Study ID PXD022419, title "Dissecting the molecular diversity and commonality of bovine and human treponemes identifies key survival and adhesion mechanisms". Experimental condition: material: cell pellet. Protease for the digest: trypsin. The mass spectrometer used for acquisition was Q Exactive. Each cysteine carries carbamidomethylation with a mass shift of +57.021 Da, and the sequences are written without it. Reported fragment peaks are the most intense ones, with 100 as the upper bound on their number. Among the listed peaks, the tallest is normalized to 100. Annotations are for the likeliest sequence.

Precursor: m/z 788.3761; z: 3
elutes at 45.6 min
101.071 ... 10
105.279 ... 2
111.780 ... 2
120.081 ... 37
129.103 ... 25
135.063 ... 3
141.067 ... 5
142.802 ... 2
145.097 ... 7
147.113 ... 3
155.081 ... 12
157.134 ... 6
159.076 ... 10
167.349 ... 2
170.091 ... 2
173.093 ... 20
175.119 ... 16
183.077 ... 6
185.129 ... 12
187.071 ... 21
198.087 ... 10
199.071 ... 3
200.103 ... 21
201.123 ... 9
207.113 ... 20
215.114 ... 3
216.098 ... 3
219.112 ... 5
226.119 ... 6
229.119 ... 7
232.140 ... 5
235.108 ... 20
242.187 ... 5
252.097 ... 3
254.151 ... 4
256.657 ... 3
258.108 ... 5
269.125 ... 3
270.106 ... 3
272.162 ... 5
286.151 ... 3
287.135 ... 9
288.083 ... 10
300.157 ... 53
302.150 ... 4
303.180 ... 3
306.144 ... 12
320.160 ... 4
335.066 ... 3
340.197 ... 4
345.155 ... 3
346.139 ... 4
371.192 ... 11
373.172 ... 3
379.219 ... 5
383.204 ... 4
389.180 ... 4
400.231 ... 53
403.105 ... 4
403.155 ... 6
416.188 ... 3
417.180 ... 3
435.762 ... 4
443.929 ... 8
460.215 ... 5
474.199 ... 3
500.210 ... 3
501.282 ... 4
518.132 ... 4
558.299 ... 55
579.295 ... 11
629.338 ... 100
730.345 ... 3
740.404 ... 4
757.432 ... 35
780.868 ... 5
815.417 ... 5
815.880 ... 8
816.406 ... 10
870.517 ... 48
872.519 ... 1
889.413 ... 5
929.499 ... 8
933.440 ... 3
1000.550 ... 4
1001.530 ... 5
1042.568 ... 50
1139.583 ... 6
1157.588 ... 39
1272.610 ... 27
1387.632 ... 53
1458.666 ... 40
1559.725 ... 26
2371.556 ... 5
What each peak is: 101.07 imm. Q, 120.08 imm. F, 145.10 internal AT-CO, 155.08 internal AT-H2O, 157.13 internal IA-CO, 159.08 a2, 173.09 internal AT, 175.12 y1, 185.13 internal IA, 187.07 b2, 198.09 internal QS-H2O, 200.10 internal AQ, 201.12 internal DI-CO, 207.11 internal SF-CO, 215.11 y2-NH3, 216.10 internal QS, 219.11 internal FA, 226.12 internal PAG, 229.12 internal DI, 232.14 y2, 235.11 internal SF, 242.19 internal IK, 269.13 internal AQS-H2O, 272.16 a3, 286.15 y3-NH3, 287.14 internal AQS, 288.08 internal DDG, 300.16 b3, 302.15 internal FAT-H2O, 303.18 y3, 306.14 internal SFA, 320.16 internal FAT, 371.19 b4, 379.22 y8++, 383.20 y4-NH3, 400.23 y4, 435.76 y9++, 501.28 y5, 558.30 y6, 579.30 y12++, 629.34 y7, 740.40 y8-NH3, 757.43 y8, 815.88 y17++, 870.52 y9, 889.41 y18++, 1042.57 y11, 1139.58 y12-H2O, 1157.59 y12, 1272.61 y13, 1387.63 y14, 1458.67 y15, 1559.73 y16
Proposed peptides:
  ADIAQSFATADDDGDIKAGTPAGR 99%
Molecular formula: C98H155N29O39
Mass error: +1.2 ppm
Matched intensity: 84%
Cleavages seen: 20 of 23
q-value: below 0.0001
Protein: Cytoplasmic filament protein A (cfpA, Q9RR47)
Measured neutral mass: 2362.106 Da